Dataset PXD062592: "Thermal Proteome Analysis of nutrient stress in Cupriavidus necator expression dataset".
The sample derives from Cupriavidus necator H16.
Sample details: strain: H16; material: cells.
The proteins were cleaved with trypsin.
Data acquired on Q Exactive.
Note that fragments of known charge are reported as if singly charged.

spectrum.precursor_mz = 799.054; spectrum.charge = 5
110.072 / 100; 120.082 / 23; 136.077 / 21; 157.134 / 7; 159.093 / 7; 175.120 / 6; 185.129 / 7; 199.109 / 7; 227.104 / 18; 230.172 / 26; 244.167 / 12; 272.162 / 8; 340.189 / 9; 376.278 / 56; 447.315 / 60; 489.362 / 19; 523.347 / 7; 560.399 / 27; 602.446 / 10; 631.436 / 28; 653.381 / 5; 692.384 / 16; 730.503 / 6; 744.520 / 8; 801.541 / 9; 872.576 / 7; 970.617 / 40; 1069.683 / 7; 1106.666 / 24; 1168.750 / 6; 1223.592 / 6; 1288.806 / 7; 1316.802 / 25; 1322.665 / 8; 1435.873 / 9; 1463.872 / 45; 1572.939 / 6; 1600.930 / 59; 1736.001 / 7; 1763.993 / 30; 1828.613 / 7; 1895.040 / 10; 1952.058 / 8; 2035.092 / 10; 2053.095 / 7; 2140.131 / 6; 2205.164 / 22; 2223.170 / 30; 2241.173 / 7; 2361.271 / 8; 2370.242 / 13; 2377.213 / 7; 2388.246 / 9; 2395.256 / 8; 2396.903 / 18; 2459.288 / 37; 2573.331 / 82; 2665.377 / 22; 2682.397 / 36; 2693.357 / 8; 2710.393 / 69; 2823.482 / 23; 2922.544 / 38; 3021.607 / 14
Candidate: (+229.16)-FSIDGK(+229.16)PIFHYMGTSTFANHIVVPEIALAK(+229.16) - fairly high, 90%
Mods: a TMT 6/10/11-plex tag on the N-terminus, a TMT 6/10/11-plex tag on K6 and a TMT 6/10/11-plex tag on K30
Chemical formula: C179[13C]12H295N40[15N]3O47S
Monoisotopic mass: 3990.2050 Da
Explained intensity: 84%
Bonds covered: 23 of 29
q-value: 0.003
Source protein: S-(hydroxymethyl)glutathione dehydrogenase (adhC, Q0K1Y8)
Protein positions: 125-154
Species: Cupriavidus necator
Measured neutral mass: 3990.234 Da
Order not shown by the fragments: F1-D4, G5-K6, P7-I8, P24-E25
Peak labels: H immonium = 110.072 | F immonium = 120.082 | Y immonium = 136.077 | internal IA-CO = 157.134 | internal IA = 185.129 | internal PE-CO = 199.109 | internal PE = 227.104 | intact tag = 230.172 | internal PEI = 340.189 | y1 = 376.278 | y2 = 447.315 | y3 = 560.399 | y4 = 631.436 | b4 = 692.384 | y5 = 744.520 | y7 = 970.617 | y8 = 1069.683 | b6 = 1106.666 | y9 = 1168.750 | a8 = 1288.806 | b8 = 1316.802 | a9 = 1435.873 | b9 = 1463.872 | a10 = 1572.939 | b10 = 1600.930 | a11 = 1736.001 | b11 = 1763.993 | b12 = 1895.040 | b13 = 1952.058 | b14-H2O = 2035.092 | b14 = 2053.095 | b15 = 2140.131 | b16-H2O = 2223.170 | b16 = 2241.173 | b17-H2O = 2370.242 | b17 = 2388.246 | b18 = 2459.288 | b19 = 2573.331 | a20 = 2682.397 | b20-NH3 = 2693.357 | b20 = 2710.393 | b21 = 2823.482 | b22 = 2922.544 | b23 = 3021.607